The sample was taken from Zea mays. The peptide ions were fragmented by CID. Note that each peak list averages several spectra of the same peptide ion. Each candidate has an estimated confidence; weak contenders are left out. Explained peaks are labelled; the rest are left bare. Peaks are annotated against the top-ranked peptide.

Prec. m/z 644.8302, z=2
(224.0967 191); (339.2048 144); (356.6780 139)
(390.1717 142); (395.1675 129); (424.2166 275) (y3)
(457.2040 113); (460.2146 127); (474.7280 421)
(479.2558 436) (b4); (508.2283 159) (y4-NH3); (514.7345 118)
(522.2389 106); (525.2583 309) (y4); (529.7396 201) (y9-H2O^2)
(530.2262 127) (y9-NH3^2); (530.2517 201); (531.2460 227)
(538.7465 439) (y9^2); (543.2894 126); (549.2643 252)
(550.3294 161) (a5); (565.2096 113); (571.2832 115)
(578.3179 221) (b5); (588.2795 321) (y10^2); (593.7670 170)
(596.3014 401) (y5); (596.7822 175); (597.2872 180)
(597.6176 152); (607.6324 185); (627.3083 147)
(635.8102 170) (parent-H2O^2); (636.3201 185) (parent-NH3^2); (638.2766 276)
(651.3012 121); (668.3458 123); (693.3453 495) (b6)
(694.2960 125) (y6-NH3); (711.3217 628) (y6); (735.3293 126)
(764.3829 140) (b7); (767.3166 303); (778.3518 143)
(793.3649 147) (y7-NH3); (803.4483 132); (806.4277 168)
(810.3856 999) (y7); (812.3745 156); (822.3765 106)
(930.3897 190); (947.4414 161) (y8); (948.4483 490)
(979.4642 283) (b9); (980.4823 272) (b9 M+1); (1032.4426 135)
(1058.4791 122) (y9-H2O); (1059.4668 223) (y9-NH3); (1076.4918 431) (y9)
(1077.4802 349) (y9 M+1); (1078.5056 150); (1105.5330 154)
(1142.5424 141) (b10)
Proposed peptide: LVEHVDATNYK
Certainty: firm
Modified residues: none
Calculated monoisotopic mass: 1287.6459 Da
Intensity explained: 55%
Bond coverage: 10 of 10
Order taken from the database: none